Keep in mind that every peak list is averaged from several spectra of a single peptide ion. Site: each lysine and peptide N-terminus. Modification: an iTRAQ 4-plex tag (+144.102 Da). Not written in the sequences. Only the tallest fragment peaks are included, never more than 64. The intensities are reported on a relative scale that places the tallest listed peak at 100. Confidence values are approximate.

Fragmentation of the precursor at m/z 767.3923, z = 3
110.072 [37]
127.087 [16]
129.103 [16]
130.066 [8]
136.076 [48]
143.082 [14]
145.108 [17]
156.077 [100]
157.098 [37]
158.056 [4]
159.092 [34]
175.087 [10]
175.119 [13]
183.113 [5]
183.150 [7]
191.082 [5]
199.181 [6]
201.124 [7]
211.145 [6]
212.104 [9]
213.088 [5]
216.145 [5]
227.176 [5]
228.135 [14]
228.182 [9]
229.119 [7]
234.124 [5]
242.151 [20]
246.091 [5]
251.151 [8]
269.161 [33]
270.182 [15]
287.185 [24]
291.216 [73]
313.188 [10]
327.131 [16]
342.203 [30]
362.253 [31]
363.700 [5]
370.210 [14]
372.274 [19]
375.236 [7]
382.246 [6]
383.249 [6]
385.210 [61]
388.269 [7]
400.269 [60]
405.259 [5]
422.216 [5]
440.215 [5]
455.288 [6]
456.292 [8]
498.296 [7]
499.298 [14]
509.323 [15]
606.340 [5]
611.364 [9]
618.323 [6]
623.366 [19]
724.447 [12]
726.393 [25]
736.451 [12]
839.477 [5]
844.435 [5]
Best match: AALPNDINM[Oxidation]DYWLNFAK (75%); else AALPNDINMDYW[Oxidation]LNFAK (25%)
Matched peaks under the best match:
- 291.216: y1
- 362.253: y2
- 509.323: y3
- 623.366: y4
- 736.451: y5
- 216.145: b1
- 287.185: b2
- 400.269: b3
- 611.364: b5
- 726.393: b6
- 839.477: b7
- 606.340: y4-NH3
- 372.274: a3
- 327.131: internal-PND
- 440.215: internal-LPND
- 136.076: imm(Y)
- 159.092: imm(W)
- 145.108: intact tag

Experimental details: Sample species: Plasmodium falciparum. The spectra were recorded with HCD fragmentation.